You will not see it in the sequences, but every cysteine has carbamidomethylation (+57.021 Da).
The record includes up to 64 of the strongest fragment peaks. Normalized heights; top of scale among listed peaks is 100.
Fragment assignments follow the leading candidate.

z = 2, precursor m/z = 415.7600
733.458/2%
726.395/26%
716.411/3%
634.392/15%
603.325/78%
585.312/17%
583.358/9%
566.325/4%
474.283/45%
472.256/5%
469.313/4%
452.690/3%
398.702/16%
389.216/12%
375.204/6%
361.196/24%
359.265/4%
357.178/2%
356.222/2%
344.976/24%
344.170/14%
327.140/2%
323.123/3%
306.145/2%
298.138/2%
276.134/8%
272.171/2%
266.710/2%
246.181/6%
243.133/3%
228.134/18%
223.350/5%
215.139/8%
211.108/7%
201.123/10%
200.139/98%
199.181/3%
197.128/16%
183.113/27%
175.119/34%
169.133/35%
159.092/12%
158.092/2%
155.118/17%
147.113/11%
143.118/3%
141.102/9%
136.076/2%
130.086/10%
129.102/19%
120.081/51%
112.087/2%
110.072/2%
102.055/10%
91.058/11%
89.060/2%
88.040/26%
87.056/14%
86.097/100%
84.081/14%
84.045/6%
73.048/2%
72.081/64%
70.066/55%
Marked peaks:
y1 147.113
y2 246.181
y3 359.265
y5 634.392
y6 733.458
b2 197.128
b4 472.256
y1-H2O 129.102
y1-NH3 130.086
y4-H2O 469.313
a2 169.133
int VFQ 375.204
int FQL 389.216
Imm-P 70.066
Imm-V 72.081
Imm-Q-NH3 84.045
Imm-K-NH3 84.081
Imm-L/I 86.097
Imm-F 120.081
Suggested sequence: PVFQLVK (prob. 0.65)
Observed mass: 829.505 Da

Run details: The sample comes from Verticillium dahliae JR2. Enzyme used for proteolysis: trypsin. Analysis was carried out on Q Exactive HF. Fragments with a clear isotope pattern were recalculated as singly charged ions.